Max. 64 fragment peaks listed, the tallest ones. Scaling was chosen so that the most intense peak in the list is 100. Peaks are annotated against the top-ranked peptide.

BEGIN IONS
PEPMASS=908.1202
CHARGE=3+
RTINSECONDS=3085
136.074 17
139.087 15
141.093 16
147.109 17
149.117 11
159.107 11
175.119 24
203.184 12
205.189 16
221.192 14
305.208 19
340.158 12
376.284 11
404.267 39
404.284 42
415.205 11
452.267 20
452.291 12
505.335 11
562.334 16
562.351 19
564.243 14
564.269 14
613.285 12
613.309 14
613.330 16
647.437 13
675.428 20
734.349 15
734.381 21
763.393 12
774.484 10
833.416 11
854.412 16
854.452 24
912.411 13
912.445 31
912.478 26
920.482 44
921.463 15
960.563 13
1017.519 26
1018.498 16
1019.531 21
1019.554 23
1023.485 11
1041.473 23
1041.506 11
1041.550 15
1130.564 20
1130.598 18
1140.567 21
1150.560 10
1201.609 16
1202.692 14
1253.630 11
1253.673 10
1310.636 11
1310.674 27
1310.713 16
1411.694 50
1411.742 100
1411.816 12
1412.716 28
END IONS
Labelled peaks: 175.119 = y(1) +R; 734.349 = y(7); 833.416 = y(8) +V; 1019.531 = y(10) +VS; 1150.560 = y(11) +M; 854.452 = b(4); 1017.519 = b(5) +Y; 1130.598 = b(6) +I; 1201.609 = b(7) +A; 136.074 = imm Y
Peptide matches:
1) [iTRAQ8plex]-FIEC[Carbamidomethyl]YIAEQNMVSVAVGC[Carbamidomethyl]ATR [90%]
PTMs: an iTRAQ 8-plex tag on the N-terminus, carbamidomethylation on C4 and carbamidomethylation on C18
Error: +5.7 ppm
Protein match: Transketolase (TKT, A0ABI7YVR3)
Protein positions: 422-442
Measured neutral mass: 2721.339 Da

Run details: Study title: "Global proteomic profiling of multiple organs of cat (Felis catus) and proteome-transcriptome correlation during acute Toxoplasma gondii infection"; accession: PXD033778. Sample from Felis catus. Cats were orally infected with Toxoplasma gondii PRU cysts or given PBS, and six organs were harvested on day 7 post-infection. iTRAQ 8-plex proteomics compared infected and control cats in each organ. Recorded for this sample: time: 7 days post-infection. Enzymatic digestion was performed using trypsin. Spectra were acquired on TripleTOF 5600.